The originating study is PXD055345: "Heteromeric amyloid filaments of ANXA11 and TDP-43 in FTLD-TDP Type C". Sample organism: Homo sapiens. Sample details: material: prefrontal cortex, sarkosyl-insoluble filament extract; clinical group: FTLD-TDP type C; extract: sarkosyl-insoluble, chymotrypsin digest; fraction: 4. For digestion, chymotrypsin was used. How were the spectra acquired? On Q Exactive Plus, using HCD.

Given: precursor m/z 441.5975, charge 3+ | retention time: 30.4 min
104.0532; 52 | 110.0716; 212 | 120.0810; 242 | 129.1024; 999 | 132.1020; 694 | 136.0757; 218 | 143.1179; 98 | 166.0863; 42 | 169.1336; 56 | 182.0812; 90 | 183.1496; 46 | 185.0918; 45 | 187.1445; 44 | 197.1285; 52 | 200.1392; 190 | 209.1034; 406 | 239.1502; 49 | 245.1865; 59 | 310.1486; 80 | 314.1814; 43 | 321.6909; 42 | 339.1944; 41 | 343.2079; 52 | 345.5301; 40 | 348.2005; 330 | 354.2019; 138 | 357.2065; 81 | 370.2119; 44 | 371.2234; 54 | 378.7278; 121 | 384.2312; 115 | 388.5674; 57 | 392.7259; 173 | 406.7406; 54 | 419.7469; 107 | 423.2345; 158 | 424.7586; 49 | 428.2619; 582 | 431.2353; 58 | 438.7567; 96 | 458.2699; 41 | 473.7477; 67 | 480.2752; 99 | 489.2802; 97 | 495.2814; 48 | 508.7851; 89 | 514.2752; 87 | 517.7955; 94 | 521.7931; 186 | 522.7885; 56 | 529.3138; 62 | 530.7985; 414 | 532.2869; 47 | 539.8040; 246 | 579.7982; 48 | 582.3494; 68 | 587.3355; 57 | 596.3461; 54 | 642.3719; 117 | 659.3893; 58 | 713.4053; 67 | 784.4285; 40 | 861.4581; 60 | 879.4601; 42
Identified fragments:
132.1020 → y1
245.1865 → y2
200.1392 → b2
314.1814 → b3
529.3138 → b5
438.7567 → b8 2+
489.2802 → b9 2+
539.8040 → b10 2+
596.3461 → b11 2+
480.2752 → b9-H2O 2+
530.7985 → b10-H2O 2+
587.3355 → b11-H2O 2+
348.2005 → internal PIH
458.2699 → internal KNSK
110.0716 → imm(H)
Proposed peptide: AKNSKPIHTTIL (confident)
Calculated mass: 1321.7718 Da | Mass error: -0.8 ppm | Bond coverage: 7 of 11 | Protein match: Calcium/calmodulin-dependent protein kinase type II subunit beta (CAMK2B, Q13554) | Location: 592-603 | Organism: Homo sapiens | Order not fixed by the main ion series: A1-K2, S4-K5, P6-H8